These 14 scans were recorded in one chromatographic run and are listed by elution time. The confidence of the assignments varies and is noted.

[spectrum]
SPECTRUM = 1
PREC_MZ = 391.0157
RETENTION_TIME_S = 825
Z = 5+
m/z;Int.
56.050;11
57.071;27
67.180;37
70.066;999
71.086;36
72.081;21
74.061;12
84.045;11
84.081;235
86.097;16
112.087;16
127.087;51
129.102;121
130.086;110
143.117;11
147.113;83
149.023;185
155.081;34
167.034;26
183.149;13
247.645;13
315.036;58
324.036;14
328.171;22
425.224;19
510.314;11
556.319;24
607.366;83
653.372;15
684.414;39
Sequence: not identified

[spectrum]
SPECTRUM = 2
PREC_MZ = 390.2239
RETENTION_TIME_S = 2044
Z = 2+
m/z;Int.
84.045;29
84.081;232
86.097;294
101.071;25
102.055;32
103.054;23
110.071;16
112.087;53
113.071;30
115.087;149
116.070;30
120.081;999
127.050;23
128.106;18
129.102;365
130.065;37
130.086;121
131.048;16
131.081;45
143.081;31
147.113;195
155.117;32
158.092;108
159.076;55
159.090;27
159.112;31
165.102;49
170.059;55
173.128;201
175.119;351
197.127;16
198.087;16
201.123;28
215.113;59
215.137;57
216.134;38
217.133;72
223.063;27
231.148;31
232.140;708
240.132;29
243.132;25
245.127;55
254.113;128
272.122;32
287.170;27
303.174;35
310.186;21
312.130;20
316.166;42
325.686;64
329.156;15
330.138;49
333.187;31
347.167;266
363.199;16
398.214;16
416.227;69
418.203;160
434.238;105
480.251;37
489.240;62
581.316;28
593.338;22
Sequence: VSIFASR, 45%
Peaks accounted for: immonium F at 120.081 | y1 at 175.119 | immonium L/I at 86.097 | y1-NH3 at 158.092 | y2-NH3 at 245.127 | immonium R-NH3 at 112.087 | y3-NH3 at 316.166 | y4 at 480.251 | a2 at 159.112 | y3 at 333.187 | y5 at 593.338

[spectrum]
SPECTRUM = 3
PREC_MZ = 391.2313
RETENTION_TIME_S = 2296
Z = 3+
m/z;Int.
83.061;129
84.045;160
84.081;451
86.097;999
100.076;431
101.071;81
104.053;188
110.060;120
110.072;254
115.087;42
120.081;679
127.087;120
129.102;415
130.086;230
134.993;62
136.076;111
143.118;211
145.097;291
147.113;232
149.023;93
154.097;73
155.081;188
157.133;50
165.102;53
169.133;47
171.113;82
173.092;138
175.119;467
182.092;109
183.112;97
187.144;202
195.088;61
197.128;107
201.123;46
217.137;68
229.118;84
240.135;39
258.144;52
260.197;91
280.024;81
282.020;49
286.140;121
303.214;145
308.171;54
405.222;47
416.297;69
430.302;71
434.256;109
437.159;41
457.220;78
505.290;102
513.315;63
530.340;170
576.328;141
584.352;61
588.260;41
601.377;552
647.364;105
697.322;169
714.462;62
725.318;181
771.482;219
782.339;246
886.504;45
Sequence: LTGADIANKIR, 90%
Modified residues: none | Bonds covered: 5 of 10 | Protein's organism: Priestia megaterium
Peaks accounted for: immonium L/I at 86.097 | y5 at 601.377 | y1 at 175.119 | immonium K-NH3 at 84.081 | a2 at 187.144 | y4 at 530.340 | b2-H2O at 197.128 | y3 at 416.297 | y4-NH3 at 513.315 | y6 at 714.462 | y5-NH3 at 584.352

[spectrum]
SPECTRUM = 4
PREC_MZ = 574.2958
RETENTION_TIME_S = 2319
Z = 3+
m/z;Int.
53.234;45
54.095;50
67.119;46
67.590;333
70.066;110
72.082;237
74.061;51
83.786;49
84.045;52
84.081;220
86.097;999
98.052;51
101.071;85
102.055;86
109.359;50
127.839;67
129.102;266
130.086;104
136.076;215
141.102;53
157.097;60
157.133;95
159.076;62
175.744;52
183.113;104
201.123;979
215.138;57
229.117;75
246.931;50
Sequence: no peptide assigned

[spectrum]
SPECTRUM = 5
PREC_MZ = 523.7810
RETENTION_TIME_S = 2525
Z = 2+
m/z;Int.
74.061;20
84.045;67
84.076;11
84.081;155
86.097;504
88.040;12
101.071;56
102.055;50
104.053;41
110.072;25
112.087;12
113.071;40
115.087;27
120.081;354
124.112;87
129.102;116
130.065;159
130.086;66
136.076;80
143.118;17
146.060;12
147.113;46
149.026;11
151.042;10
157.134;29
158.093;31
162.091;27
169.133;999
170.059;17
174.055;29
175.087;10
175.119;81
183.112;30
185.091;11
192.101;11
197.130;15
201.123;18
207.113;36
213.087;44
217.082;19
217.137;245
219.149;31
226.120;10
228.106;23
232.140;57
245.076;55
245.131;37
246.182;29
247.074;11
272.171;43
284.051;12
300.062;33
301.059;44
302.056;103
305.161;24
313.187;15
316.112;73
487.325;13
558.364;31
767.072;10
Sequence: LMDEALQVK, 70%
Peaks accounted for: immonium L/I at 86.097 | a2 at 217.137 | immonium K-NH3 at 84.081 | y1-H2O at 129.102 | immonium E-H2O at 84.045 | y1-NH3 at 130.086 | immonium Q at 101.071 | immonium E at 102.055 | y1 at 147.113 | immonium M at 104.053 | b2 at 245.131 | y5 at 558.364 | y2 at 246.182 | internal ALQ at 313.187 | y4 at 487.325 | immonium D at 88.040

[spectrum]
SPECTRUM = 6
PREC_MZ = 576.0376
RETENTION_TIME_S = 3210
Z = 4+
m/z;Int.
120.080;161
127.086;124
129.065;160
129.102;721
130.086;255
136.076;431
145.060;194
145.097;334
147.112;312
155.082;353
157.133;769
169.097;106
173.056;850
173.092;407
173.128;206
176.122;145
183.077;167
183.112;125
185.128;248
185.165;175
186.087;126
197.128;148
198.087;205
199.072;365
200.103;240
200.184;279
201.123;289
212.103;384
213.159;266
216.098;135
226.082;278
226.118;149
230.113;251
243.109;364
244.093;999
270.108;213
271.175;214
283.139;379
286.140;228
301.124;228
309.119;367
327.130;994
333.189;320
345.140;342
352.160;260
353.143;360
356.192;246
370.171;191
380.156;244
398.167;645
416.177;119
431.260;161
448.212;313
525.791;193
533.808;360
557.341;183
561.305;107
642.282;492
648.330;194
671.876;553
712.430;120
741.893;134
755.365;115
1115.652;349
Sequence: YHGVPGALEHTYSIQSIDASR, 65%
Peaks accounted for: immonium Y at 136.076 | y3 at 333.189 | y4 at 448.212 | b2 at 301.124 | y6 at 648.330 | y4-NH3++ at 216.098 | y5 at 561.305

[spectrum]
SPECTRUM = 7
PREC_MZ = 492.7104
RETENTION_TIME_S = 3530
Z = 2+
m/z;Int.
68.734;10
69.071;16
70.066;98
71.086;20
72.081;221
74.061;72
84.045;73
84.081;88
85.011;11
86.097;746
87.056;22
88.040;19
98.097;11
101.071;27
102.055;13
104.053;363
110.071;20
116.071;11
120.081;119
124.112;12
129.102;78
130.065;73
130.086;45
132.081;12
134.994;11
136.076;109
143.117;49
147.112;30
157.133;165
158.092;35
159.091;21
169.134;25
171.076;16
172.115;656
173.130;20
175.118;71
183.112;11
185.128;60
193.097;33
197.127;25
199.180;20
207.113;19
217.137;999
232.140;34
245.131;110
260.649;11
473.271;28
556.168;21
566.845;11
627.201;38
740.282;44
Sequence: no confident match

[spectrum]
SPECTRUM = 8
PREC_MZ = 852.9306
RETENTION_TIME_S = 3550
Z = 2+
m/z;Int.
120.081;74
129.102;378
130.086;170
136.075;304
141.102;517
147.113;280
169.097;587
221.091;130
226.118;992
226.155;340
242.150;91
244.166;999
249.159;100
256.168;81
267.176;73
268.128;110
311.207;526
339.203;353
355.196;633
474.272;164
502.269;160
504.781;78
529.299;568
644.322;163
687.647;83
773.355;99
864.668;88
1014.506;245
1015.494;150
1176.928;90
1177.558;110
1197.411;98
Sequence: unassigned

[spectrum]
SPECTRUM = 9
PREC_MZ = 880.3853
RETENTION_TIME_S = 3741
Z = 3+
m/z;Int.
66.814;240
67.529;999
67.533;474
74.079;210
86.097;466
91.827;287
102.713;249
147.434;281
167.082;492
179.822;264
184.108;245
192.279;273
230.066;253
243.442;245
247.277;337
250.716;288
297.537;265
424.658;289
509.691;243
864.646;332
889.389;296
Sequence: none found

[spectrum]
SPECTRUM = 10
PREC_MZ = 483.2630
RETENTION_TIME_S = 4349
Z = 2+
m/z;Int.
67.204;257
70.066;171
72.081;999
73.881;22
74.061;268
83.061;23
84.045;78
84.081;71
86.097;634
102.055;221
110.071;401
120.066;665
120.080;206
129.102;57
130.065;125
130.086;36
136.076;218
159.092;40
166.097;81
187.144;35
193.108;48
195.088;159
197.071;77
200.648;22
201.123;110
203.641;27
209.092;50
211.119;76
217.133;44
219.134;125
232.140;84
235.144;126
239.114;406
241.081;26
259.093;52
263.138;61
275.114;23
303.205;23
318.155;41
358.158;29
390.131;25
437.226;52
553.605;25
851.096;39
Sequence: YVEEIIVT, 25%
Peaks accounted for: immonium V at 72.081 | y1 at 120.066 | immonium L/I at 86.097 | immonium T at 74.061 | y1-H2O at 102.055 | immonium Y at 136.076 | a2 at 235.144 | y2 at 219.134 | y2-H2O at 201.123 | immonium E-H2O at 84.045 | b2 at 263.138 | internal EE at 259.093 | internal EE-H2O at 241.081

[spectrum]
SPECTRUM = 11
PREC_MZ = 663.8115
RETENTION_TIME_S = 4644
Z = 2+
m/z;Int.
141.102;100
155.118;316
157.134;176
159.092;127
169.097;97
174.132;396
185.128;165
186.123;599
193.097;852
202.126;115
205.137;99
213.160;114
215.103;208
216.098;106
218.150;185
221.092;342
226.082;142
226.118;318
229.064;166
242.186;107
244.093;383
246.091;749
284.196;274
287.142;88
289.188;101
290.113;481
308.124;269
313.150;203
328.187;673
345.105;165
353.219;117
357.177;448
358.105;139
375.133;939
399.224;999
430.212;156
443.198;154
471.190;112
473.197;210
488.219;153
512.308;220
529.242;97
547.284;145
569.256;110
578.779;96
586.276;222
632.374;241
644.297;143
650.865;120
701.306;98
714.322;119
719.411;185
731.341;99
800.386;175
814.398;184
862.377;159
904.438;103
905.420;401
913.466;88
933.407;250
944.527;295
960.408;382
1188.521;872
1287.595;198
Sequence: unknown

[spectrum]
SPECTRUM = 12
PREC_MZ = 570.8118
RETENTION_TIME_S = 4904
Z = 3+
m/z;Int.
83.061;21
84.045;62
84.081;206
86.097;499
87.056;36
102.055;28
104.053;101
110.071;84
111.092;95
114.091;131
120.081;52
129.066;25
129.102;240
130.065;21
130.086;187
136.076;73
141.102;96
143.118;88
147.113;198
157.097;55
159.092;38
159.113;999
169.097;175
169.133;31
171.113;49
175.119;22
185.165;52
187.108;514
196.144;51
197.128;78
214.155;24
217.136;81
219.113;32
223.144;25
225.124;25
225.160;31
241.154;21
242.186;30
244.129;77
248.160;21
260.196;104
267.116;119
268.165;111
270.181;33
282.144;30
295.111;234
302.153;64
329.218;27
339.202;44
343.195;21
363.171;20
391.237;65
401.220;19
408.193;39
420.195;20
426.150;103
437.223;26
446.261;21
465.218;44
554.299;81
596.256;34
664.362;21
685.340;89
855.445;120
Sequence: no peptide assigned
A peptide near this m/z would explain some peaks: VSVGIMYMIK, 2+, precursor 570.81. Ions: y1 at 147.113 | b2 at 187.108 | y2 at 260.196 | b4 at 343.195 | y3 at 391.237 | y4 at 554.299 | y5 at 685.340 | y7 at 855.445

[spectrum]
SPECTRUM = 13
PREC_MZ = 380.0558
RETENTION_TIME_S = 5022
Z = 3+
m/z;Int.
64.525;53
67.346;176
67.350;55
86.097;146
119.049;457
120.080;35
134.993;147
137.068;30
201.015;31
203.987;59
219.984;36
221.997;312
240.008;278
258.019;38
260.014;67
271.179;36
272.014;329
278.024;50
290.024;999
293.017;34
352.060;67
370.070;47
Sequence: unidentified

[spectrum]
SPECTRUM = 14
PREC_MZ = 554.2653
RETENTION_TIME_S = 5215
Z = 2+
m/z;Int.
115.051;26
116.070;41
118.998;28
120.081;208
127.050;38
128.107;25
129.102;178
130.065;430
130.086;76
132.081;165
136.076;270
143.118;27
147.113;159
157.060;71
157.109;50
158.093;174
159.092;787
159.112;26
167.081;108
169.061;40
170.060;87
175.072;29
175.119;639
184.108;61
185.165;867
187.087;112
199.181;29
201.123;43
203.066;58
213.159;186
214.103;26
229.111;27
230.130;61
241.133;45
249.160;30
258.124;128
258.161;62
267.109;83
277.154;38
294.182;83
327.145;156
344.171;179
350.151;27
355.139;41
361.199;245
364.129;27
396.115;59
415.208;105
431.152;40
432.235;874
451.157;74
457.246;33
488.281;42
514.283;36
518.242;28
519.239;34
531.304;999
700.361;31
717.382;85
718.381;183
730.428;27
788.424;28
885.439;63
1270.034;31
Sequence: not identified

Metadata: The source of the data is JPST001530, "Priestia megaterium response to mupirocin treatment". Species of origin: Priestia megaterium NBRC 15308 = ATCC 14581. The sample: strain: NBRC 15308 (ATCC 14581). Protein cleavage by trypsin. The data come from Q Exactive.